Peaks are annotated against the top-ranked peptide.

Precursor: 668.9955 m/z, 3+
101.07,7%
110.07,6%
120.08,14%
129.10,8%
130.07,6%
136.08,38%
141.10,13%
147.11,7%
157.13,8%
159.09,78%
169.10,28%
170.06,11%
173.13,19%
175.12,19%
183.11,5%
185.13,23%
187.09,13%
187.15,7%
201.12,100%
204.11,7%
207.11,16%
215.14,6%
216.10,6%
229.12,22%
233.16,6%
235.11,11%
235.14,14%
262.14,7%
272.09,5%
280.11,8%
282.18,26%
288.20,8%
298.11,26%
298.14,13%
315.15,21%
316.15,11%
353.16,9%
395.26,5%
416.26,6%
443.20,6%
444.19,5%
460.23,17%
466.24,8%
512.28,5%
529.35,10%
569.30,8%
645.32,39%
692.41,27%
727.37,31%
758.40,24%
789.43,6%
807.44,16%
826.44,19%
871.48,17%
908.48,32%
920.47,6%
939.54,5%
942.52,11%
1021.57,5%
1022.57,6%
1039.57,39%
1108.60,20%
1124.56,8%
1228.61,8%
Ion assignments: imm Q (101.07), imm H (110.07), y1-H2O+ (129.10), imm Y (136.08), y1+ (147.11), imm W (159.09), int. GTG (216.10), y2+ (262.14), b2-H2O+ (298.11), int. GTGH (353.16), b3+ (444.19), y4+ (512.28), y5+ (569.30), y7+ (727.37), y8+ (826.44), y9+ (939.54), y12+ (1228.61)
First choice: [Acetyl]-SWQAYVDSSLVGTGHIDK - 0.99
Calculated mass: 2003.9589 Da
Error: +2.9 ppm
Intensity explained: 27%
Cleavages seen: 9 of 17
From protein: Profilin (NCU06397, V5IQ46)
Location: 2-19
Order not fixed by the main ion series: S1-Q3, A4-V6, D7-S9, G12-T13, H15-I16

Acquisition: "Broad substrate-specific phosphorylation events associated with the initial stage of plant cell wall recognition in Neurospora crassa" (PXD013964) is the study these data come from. The sample comes from Neurospora crassa. enzyme=trypsin. The mass spectrometer used for acquisition was Q Exactive.